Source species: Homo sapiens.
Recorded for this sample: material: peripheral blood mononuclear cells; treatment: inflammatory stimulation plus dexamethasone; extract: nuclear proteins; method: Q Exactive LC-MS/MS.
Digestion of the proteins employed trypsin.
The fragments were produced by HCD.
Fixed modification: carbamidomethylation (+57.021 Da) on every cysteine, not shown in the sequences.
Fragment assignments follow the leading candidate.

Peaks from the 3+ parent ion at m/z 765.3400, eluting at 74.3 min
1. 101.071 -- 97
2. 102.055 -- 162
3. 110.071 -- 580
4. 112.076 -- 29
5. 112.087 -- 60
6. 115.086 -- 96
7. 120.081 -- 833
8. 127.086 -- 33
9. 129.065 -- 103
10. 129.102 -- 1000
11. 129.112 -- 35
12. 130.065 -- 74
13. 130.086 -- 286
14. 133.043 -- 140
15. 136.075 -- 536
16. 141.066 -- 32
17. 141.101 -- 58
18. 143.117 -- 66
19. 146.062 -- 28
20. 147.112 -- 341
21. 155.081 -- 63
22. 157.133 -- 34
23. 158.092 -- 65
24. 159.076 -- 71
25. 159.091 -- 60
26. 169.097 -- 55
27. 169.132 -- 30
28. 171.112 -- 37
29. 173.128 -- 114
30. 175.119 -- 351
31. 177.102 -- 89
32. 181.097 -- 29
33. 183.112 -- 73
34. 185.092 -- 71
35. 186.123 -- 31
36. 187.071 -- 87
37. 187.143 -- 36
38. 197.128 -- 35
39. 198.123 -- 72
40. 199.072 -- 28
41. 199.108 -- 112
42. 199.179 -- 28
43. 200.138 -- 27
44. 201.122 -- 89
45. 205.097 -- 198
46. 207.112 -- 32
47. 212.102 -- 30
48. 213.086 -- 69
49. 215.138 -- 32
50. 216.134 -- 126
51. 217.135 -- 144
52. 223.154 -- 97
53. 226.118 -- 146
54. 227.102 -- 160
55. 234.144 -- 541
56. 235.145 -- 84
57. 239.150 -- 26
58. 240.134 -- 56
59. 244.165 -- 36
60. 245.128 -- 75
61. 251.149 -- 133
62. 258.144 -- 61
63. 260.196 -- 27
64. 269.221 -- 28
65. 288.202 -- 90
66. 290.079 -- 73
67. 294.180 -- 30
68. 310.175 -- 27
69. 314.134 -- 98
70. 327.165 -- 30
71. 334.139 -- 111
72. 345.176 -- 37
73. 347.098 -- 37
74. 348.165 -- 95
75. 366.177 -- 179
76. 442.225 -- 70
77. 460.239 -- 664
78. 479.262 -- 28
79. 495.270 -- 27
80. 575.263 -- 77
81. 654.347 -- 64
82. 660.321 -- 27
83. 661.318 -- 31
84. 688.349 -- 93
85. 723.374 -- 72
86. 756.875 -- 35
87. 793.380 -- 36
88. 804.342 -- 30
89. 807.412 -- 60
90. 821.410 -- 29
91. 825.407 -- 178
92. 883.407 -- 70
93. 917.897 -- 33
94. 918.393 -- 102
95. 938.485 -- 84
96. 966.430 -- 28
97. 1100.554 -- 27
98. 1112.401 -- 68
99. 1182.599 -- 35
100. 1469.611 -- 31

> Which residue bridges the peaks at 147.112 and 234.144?
The step is 87.032; serine (S) has residue mass 87.032 and matches it.

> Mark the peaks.
y1+ +K 147.11
y2+ +S 234.14
y4+ +PE 460.24
y5+ +D 575.26
y6+ +I 688.35
y7+ +H 825.41
y8+ +L 938.49
y10+ +PF 1182.60
b2+ +FG 205.10
b3+ +E 334.14
b9+ 1112.40
b12+ +PFL 1469.61
b15++ +HID 917.90
b16++ +P 966.43
y1-H2O+ 129.10
y1-NH3+ 130.09
y2-H2O+ 216.13
y3-H2O+ 345.18
y4-H2O+ 442.23
a2+ 177.10
internal GE-CO 159.08
internal DP-CO 185.09
internal GE 187.07
internal PE-CO 199.11
internal DP 213.09
internal PF-CO 217.14
internal LH-CO 223.15
internal PE 227.10
internal KE-H2O 240.13
internal PF 245.13
internal LH 251.15
internal KE 258.14
internal EC 290.08
internal PES 314.13
internal GEC 347.10
internal HID 366.18
internal LHID 479.26
internal PFLH 495.27
imm E 102.06
imm H 110.07
imm F 120.08
imm C(cam) 133.04

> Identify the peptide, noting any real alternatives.
FGECSNKECPFLHIDPESK (prob. 0.90)

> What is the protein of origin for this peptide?
Cleavage and polyadenylation specificity factor subunit 4 (CPSF4, O95639), residues 102 to 120.

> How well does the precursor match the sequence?
The error is -7.0 ppm relative to the theoretical m/z of 765.3454.